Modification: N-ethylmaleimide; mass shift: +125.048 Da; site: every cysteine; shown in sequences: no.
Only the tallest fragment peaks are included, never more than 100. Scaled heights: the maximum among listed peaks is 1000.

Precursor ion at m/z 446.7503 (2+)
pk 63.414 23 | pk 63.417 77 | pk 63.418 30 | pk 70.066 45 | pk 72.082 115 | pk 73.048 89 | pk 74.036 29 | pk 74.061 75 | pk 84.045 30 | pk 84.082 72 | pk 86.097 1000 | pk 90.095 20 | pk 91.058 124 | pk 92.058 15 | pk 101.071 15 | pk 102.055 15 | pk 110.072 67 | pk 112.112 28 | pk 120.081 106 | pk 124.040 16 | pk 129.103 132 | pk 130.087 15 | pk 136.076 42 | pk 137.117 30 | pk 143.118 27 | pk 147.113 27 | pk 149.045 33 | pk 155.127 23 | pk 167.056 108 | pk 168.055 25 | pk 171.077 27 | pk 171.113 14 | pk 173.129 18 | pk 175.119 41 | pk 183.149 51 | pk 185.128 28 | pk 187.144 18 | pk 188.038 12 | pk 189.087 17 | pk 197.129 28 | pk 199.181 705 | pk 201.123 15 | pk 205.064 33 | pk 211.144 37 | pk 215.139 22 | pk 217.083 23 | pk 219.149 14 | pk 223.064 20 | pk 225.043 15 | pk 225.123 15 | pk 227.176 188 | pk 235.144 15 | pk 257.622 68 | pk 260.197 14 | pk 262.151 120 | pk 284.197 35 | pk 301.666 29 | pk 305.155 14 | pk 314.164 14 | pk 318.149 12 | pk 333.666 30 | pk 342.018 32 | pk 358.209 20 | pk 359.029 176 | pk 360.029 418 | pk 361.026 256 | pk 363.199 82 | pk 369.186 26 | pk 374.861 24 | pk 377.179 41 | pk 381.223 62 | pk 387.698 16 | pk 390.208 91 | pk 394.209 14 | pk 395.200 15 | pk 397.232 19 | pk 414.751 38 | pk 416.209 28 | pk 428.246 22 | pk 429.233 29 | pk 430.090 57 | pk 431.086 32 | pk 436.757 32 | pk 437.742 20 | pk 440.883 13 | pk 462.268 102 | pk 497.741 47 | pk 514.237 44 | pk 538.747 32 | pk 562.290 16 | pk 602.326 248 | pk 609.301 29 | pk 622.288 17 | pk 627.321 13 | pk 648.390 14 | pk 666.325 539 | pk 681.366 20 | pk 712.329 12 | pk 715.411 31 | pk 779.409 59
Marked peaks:
y1+ +R 175.119
y2+ +S 262.151
y3+ +T 363.199
y4+ +V 462.268
y5+ +M(ox) 609.301
y5++ 305.155
y6+ +G 666.325
y6++ 333.666
y7+ +L 779.409
y7++ 390.208
b2+ +LL 227.176
b3+ +G 284.197
y6-CH4SO+ 602.326
y6-CH4SO++ 301.666
y7-CH4SO+ 715.411
y7-CH4SO++ 358.209
a2+ 199.181
precursor-CH4SO++ 414.751
precursor-H2O++ 437.742
internal-LG-CO 143.118
internal-TS-H2O 171.077
internal-LG 171.113
internal-VT-CO 173.129
internal-TS 189.087
internal-VT 201.123
internal-GM(ox) 205.064
internal-LGM(ox) 318.149
imm(V) 72.082
imm(T) 74.061
imm(L/I) 86.097
Best match: LLGM(ox)VTSR (near certain)
Mods: oxidation on M4
Formula: C37H69N11O12S
Mass error: +1.4 ppm
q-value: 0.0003
Precursor neutral mass: 891.486 Da

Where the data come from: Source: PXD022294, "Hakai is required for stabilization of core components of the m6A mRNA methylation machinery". The sample material stems from Drosophila melanogaster. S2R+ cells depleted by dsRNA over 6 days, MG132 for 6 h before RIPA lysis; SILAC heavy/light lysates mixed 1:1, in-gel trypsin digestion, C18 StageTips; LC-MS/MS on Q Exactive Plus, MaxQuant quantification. Conditions of this sample: strain: S2R+; material: cells; silac mix: Hakai knockdown (heavy) vs lacZ control knockdown (light), forward. The protein sample was treated with trypsin for digestion. The instrument in this experiment was Q Exactive Plus; ions were fragmented by HCD.